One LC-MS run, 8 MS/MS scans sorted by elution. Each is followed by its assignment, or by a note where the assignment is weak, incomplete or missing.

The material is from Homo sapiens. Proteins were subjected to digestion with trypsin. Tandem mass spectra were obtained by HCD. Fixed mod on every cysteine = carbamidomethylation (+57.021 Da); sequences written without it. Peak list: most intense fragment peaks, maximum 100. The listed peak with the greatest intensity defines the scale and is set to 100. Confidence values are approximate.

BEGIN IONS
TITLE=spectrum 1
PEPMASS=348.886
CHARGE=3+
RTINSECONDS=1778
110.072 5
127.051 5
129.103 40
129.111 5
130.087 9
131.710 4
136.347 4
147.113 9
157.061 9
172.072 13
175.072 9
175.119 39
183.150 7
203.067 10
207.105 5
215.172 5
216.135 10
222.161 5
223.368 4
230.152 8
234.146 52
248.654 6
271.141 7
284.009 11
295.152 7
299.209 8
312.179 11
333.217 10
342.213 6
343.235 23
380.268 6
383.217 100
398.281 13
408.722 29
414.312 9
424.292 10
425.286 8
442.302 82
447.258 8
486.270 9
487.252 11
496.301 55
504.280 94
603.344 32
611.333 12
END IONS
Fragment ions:
* 147.113 = y1 +K
* 234.146 = y2 +S
* 333.217 = y3 +V
* 447.258 = y4 +N
* 504.280 = y5 +G
* 603.344 = y6 +V
* 230.152 = b2 +KT
* 343.235 = b3 +I
* 442.302 = b4 +V
* 129.103 = y1-H2O
* 130.087 = y1-NH3
* 216.135 = y2-H2O
* 486.270 = y5-H2O
* 487.252 = y5-NH3
* 424.292 = b4-H2O
* 414.312 = a4
* 172.072 = int. GN
* 271.141 = int. VGN
Candidates:
1) KTIVVGNVSK (0.99)

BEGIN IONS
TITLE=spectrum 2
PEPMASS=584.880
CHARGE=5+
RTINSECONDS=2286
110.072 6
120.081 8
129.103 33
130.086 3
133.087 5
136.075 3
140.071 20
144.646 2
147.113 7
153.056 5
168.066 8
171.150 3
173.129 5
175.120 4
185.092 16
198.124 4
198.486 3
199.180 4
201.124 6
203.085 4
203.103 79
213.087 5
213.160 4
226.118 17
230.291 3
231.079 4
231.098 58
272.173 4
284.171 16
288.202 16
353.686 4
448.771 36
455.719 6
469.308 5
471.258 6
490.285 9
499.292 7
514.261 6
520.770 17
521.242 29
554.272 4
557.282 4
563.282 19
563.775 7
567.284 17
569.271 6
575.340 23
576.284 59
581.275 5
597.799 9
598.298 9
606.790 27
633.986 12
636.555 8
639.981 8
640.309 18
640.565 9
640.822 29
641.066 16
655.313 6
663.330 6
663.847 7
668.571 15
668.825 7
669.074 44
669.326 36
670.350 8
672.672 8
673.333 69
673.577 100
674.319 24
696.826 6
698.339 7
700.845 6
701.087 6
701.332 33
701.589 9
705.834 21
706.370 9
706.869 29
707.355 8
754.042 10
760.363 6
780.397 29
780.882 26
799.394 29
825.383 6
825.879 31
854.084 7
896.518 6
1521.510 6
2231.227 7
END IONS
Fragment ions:
* 147.113 = y1 +K
* 284.171 = y2 +H
* 670.350 = y5 +EEK
* 799.394 = y6 +E
* 520.770 = y8++ +LQ
* 606.790 = y10++ +GD
* 663.330 = y11++ +I
* 780.397 = y13++ +FS
* 563.282 = y14+++ +K
* 639.981 = y16+++ +N[Deamidated]D
* 754.042 = y19+++ +NEV
* 231.098 = b2 +TE
* 129.103 = y1-H2O
* 130.086 = y1-NH3
* 198.124 = y3-NH3++
* 455.719 = y7-NH3++
* 569.271 = y9-H2O++
* 597.799 = y10-H2O++
* 698.339 = y12-NH3++
* 213.087 = b2-H2O
* 203.103 = a2
* 581.275 = parent-H2O^5
* 471.258 = int. KNEV
* 110.072 = immonium H
* 120.081 = immonium F
* 598.298 = y10-H2O++ M+1
Candidates:
1) TEMGNKNEVN[Deamidated]DKFSIGDLQEEEKHK (0.40)
2) TEMGN[Deamidated]KNEVNDKFSIGDLQEEEKHK (0.30)
3) TEMGNKN[Deamidated]EVNDKFSIGDLQEEEKHK (0.30)
The fragments leave the site open.

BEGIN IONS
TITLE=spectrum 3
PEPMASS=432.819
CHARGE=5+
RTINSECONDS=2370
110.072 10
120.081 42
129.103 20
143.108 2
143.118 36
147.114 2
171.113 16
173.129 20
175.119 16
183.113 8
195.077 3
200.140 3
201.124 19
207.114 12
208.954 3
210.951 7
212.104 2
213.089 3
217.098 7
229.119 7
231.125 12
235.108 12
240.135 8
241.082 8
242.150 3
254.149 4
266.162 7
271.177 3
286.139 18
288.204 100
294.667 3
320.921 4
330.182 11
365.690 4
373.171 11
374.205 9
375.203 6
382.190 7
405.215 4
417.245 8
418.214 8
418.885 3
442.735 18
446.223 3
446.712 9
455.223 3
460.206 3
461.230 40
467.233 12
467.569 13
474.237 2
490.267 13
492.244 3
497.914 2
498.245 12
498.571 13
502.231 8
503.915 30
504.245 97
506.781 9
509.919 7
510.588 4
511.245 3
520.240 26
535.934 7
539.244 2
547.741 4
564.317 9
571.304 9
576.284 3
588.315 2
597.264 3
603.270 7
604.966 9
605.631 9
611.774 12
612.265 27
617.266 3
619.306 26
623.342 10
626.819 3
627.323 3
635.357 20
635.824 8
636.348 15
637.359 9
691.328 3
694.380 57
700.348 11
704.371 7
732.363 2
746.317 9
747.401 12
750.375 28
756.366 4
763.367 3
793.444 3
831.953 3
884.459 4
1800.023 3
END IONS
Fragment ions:
* 175.119 = y1 +R
* 288.204 = y2 +L
* 490.267 = y4 +SD
* 619.306 = y5 +E
* 747.401 = y6 +K
* 374.205 = y6++
* 884.459 = y7 +H
* 442.735 = y7++
* 506.781 = y8++ +K
* 571.304 = y9++ +E
* 635.824 = y10++ +E
* 700.348 = y11++ +E
* 467.233 = y11+++
* 509.919 = y12+++ +Q
* 604.966 = y15+++ +GDL
* 235.108 = b2 +FS
* 405.215 = b4 +IG
* 520.240 = b5 +D
* 271.177 = y2-NH3
* 365.690 = y6-NH3++
* 626.819 = y10-H2O++
* 217.098 = b2-H2O
* 330.182 = b3-H2O
* 502.231 = b5-H2O
* 207.114 = a2
* 492.244 = a5
* 286.139 = int. IGD
* 373.171 = int. SIGD
* 460.206 = int. KESD
* 110.072 = immonium H
* 120.081 = immonium F
* 467.569 = y11+++ M+1
* 627.323 = y10-H2O++ M+1
Candidates:
1) FSIGDLQEEEKHKESDLR (0.99)

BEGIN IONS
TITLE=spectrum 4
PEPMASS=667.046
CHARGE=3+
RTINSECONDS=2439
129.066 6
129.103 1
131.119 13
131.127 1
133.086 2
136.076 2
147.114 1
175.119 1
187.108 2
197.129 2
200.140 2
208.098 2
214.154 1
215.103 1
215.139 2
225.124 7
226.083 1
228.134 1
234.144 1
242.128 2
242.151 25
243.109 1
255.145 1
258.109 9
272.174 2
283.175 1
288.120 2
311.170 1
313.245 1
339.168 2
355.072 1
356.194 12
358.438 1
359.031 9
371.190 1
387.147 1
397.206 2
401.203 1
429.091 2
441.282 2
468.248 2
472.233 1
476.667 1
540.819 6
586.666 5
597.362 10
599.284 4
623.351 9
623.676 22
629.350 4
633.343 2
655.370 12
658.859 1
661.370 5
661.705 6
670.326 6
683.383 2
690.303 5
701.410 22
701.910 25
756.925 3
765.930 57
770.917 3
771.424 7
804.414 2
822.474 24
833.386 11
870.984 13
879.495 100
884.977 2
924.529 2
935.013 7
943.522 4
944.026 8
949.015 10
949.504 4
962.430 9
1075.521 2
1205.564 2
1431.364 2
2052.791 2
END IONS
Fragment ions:
* 175.119 = y1 +R
* 272.174 = y2 +P
* 683.383 = y7
* 924.529 = y9 +LQ
* 540.819 = y10++ +R
* 597.362 = y11++ +L
* 701.410 = y13++ +AH
* 765.930 = y14++ +E
* 822.474 = y15++ +I
* 879.495 = y16++ +N
* 586.666 = y16+++
* 943.522 = y17++ +Q
* 629.350 = y17+++
* 242.151 = b2 +LQ
* 356.194 = b3 +N
* 255.145 = y2-NH3
* 756.925 = y14-H2O++
* 870.984 = y16-NH3++
* 935.013 = y17-NH3++
* 225.124 = b2-NH3
* 339.168 = b3-NH3
* 214.154 = a2
* 661.370 = parent-NH3+++
* 197.129 = int. PV
* 200.140 = int. NI-CO
* 228.134 = int. NI
* 243.109 = int. QN
* 311.170 = int. GGPV
* 661.705 = parent-NH3+++ M+1
* 701.910 = y13++ M+1
* 944.026 = y17++ M+1
Candidates:
1) LQNIEAHLRLQTGGPVPR (0.99)

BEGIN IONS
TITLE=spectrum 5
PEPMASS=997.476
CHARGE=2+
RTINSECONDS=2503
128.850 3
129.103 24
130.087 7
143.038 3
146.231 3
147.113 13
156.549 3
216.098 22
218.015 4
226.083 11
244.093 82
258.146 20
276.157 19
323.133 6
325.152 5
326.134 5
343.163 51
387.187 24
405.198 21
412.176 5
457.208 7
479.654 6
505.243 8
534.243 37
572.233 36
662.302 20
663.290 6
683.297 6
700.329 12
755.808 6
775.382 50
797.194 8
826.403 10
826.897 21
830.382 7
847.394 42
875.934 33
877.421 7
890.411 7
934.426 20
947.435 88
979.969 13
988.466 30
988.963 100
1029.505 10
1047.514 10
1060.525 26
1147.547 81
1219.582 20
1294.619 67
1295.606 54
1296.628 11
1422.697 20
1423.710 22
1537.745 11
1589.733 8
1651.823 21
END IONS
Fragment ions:
* 147.113 = y1 +K
* 276.157 = y2 +E
* 405.198 = y3 +E
* 534.243 = y4 +E
* 662.302 = y5 +Q
* 775.382 = y6 +L
* 890.411 = y7 +D
* 947.435 = y8 +G
* 1060.525 = y9 +I
* 1147.547 = y10 +S
* 1294.619 = y11 +F
* 1422.697 = y12 +K
* 1537.745 = y13 +D
* 826.403 = y14++ +N
* 875.934 = y15++ +V
* 244.093 = b2 +NE
* 343.163 = b3 +V
* 457.208 = b4 +N
* 572.233 = b5 +D
* 700.329 = b6 +K
* 847.394 = b7 +F
* 934.426 = b8 +S
* 1047.514 = b9 +I
* 1219.582 = b11 +GD
* 1589.733 = b14 +LQE
* 129.103 = y1-H2O
* 130.087 = y1-NH3
* 258.146 = y2-H2O
* 387.187 = y3-H2O
* 226.083 = b2-H2O
* 325.152 = b3-H2O
* 326.134 = b3-NH3
* 683.297 = b6-NH3
* 830.382 = b7-NH3
* 1029.505 = b9-H2O
* 216.098 = a2
* 988.466 = parent-H2O++
* 988.963 = parent-NH3++
* 505.243 = int. NDKF
* 1423.710 = y12 M+1
Candidates:
1) NEVNDKFSIGDLQEEEK (0.99)

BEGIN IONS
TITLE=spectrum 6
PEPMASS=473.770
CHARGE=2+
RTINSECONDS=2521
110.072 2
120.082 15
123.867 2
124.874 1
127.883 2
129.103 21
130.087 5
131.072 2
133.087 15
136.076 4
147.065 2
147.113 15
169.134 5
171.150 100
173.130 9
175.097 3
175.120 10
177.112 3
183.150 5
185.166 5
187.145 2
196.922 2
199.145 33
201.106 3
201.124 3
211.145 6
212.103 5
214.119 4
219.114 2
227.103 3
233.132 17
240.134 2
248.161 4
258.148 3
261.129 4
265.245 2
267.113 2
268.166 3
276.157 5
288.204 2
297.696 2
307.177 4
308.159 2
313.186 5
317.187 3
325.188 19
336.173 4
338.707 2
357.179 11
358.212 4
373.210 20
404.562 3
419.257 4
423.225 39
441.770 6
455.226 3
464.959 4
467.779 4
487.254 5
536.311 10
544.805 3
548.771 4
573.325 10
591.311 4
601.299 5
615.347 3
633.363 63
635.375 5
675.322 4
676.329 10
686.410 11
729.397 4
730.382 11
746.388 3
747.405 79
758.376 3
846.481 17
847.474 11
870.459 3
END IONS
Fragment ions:
* 147.113 = y1 +K
* 276.157 = y2 +E
* 423.225 = y3 +F
* 536.311 = y4 +L
* 633.363 = y5 +P
* 317.187 = y5++
* 747.405 = y6 +N
* 846.481 = y7 +V
* 199.145 = b2 +VV
* 313.186 = b3 +N
* 129.103 = y1-H2O
* 130.087 = y1-NH3
* 258.148 = y2-H2O
* 615.347 = y5-H2O
* 729.397 = y6-H2O
* 730.382 = y6-NH3
* 171.150 = a2
* 183.150 = int. PL-CO
* 211.145 = int. PL
* 212.103 = int. NP
* 214.119 = int. VN
* 325.188 = int. NPL
* 358.212 = int. PLF
* 487.254 = int. PLFE
* 120.082 = immonium F
Candidates:
1) VVNPLFEK via the M+1 peak (0.90)

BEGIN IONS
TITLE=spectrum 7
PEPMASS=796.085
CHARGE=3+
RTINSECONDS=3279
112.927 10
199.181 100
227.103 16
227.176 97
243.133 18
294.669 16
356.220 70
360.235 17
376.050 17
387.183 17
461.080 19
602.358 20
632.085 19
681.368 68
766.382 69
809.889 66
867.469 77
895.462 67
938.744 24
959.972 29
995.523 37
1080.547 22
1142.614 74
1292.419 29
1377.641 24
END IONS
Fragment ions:
* 360.235 = y3 +GKR
* 681.368 = y6 +SFS
* 867.469 = y8 +SV
* 995.523 = y9 +Q
* 1142.614 = y10 +F
* 766.382 = y13++ +PEY
* 809.889 = y14++ +S
* 1080.547 = y19++
* 227.176 = b2 +IL
* 356.220 = b3 +E
* 199.181 = a2
* 227.103 = int. PE
* 243.133 = int. LE
Candidates:
1) ILELEGISPEYFQSVSFSGKR (0.90)

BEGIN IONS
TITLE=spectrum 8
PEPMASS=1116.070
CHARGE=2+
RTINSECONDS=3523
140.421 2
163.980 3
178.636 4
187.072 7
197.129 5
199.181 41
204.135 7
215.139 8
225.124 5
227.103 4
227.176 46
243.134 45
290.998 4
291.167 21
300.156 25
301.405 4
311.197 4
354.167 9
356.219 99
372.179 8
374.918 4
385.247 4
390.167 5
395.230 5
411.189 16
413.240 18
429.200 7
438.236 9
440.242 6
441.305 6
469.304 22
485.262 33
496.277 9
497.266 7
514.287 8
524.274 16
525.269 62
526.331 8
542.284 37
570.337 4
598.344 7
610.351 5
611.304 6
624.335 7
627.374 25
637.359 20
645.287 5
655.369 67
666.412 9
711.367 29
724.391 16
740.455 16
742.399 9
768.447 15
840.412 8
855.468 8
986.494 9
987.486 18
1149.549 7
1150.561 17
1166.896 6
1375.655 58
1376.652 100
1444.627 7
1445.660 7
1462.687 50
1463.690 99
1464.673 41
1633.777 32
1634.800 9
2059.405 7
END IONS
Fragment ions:
* 204.135 = y2 +GK
* 291.167 = y3 +S
* 438.236 = y4 +F
* 525.269 = y5 +S
* 624.335 = y6 +V
* 711.367 = y7 +S
* 840.412 = y8 +Q[Deamidated]
* 987.486 = y9 +F
* 1376.652 = y12 +PEY
* 1463.690 = y13 +S
* 1633.777 = y15 +GI
* 227.176 = b2 +IL
* 356.219 = b3 +E
* 469.304 = b4 +L
* 598.344 = b5 +E
* 655.369 = b6 +G
* 768.447 = b7 +I
* 1445.660 = y13-H2O
* 637.359 = b6-H2O
* 199.181 = a2
* 441.305 = a4
* 627.374 = a6
* 740.455 = a7
* 187.072 = int. EG
* 215.139 = int. LE-CO
* 225.124 = int. LE-H2O
* 227.103 = int. PE
* 243.134 = int. LE
* 300.156 = int. LEG
* 354.167 = int. ELE-H2O
* 372.179 = int. ELE
* 390.167 = int. PEY
* 413.240 = int. LEGI
* 429.200 = int. ELEG
* 485.262 = int. LELE
Candidates:
1) ILELEGISPEYFQ[Deamidated]SVSFSGK (0.90)